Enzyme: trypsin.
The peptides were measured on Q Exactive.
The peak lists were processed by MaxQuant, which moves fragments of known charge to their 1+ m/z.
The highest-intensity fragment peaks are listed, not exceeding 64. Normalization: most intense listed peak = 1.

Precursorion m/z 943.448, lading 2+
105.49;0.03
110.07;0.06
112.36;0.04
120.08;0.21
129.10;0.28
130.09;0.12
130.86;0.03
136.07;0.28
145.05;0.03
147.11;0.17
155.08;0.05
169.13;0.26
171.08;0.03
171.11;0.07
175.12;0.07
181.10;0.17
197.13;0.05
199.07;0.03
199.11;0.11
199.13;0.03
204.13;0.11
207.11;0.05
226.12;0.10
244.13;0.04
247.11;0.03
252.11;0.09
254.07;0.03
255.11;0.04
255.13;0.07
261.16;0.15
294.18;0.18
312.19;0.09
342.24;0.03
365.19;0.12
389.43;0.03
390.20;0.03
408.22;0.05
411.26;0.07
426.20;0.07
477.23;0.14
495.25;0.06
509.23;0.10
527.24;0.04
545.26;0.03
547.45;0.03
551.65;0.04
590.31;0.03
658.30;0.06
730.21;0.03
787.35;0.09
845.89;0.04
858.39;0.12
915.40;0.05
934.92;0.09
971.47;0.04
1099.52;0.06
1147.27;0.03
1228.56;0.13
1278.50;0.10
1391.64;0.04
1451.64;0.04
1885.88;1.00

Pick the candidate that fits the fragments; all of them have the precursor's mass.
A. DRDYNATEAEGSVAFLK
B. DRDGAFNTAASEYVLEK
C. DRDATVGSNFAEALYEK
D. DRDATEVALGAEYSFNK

D
Matches (b and y ions) = 1 for A, 1 for B, 2 for C and 11 for D.

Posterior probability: 99%
Fragment assignments: 147.11 is y1; 261.16 is y2; 408.22 is y3; 495.25 is y4; 658.30 is y5; 915.40 is y8; 787.35 is b7; 858.39 is b8; 971.47 is b9; 1099.52 is b11; 1228.56 is b12; 1391.64 is b13; 129.10 is y1-H2O; 130.09 is y1-NH3; 244.13 is y2-NH3; 255.11 is b2-NH3; 477.23 is b9-H2O++; 934.92 is p-NH3++; 1885.88 is p; 120.08 is F immonium; 136.07 is Y immonium